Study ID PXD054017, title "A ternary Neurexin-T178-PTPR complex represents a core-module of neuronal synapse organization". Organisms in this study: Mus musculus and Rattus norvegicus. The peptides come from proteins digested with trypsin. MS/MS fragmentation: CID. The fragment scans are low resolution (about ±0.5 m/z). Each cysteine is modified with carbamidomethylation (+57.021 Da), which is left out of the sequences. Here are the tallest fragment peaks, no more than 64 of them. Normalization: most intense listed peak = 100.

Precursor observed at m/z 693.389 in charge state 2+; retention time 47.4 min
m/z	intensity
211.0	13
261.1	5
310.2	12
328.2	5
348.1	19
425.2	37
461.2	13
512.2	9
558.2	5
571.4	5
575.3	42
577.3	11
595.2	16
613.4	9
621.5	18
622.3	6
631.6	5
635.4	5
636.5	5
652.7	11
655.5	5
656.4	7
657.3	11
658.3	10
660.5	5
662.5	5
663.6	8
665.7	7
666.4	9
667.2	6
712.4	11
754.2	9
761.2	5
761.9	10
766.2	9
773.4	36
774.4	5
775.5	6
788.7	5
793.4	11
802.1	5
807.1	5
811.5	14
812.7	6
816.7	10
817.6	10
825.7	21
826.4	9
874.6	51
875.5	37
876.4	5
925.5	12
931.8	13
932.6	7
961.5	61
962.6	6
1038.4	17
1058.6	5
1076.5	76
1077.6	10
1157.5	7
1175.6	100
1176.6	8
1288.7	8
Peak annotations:
- 1175.6: y11
- 1076.5: y10
- 961.5: y9
- 874.6: y8
- 575.3: y5
- 425.2: b4
- 773.4: y7
- 348.1: y3
- 1038.4: b10
- 595.2: b6-H2O
- 811.5: b8
- 211.0: b2
- 461.2: y4
- 925.5: b9
- 310.2: b3
- 793.4: b8-H2O
- 657.3: y6-NH3
- 712.4: b7
- 1077.6: y10 13C
- 512.2: b5
- 613.4: b6
- 1288.7: y12
- 1176.6: y11 13C
- 1157.5: y11-H2O
- 656.4: y6-H2O
- 962.6: y9 13C
- 812.7: b8 13C
- 774.4: y7 13C
- 558.2: y5-NH3
- 261.1: y2
- 1058.6: y10-H2O
Sequence: PLVDSTVVNISNK [0.99]
Mods: none; Elemental formula: C60H104N16O21; Explained intensity: 69%; Cleavages seen: 11 of 12; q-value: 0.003; Neutral mass: 1384.763 Da; Specificity: one end was not made by the enzyme; Order not fixed by the main ion series: N12-K13